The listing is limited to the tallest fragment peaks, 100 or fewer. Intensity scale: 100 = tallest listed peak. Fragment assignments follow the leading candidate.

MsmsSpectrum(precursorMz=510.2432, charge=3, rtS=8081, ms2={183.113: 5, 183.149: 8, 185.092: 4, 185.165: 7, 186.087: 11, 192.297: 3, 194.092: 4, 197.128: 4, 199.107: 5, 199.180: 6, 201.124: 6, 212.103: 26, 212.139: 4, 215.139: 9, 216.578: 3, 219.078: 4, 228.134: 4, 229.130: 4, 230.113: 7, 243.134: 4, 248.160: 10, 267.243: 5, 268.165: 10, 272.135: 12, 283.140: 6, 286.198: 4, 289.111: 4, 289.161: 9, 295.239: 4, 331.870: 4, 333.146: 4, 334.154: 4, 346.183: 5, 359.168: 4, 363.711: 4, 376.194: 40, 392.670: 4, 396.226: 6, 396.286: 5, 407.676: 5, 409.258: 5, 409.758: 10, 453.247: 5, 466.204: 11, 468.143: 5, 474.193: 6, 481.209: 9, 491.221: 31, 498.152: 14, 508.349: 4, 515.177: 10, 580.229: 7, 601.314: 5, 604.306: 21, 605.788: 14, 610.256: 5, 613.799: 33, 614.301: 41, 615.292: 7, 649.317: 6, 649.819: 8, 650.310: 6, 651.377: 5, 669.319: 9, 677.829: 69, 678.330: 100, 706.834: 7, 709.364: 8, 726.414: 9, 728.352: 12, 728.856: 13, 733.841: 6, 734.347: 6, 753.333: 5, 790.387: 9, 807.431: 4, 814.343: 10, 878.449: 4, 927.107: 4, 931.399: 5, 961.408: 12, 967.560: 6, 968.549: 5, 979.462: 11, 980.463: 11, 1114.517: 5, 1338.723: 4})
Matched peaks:
289.161 y2 +NR
376.194 y3 +S
515.177 y4 +D[+23.9581]
814.343 y6 +WL
407.676 y6++
961.408 y7 +F
481.209 y7++
650.310 y11++
230.113 b3 +ATG
272.135 y2-NH3
359.168 y3-NH3
498.152 y4-NH3
610.256 y5-H2O
605.788 y10-H2O++
212.103 b3-H2O
283.140 b4-H2O
268.165 internal PAV
601.314 internal PAVFW
Ranked matches:
  ATGAPAVFWLDSNR plus an aluminium ion in place of three protons (+23.958 Da), site not determined (40%)
  something else (60%)

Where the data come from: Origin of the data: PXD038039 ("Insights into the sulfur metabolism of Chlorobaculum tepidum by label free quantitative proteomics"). Derived from Chlorobaculum tepidum TLS. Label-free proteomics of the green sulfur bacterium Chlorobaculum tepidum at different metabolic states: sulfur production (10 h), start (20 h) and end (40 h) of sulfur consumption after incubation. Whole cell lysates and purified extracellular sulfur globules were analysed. Sample details: material: whole cell lysate; time: 40 hours post incubation. enzyme=trypsin. The fragmentation method was HCD.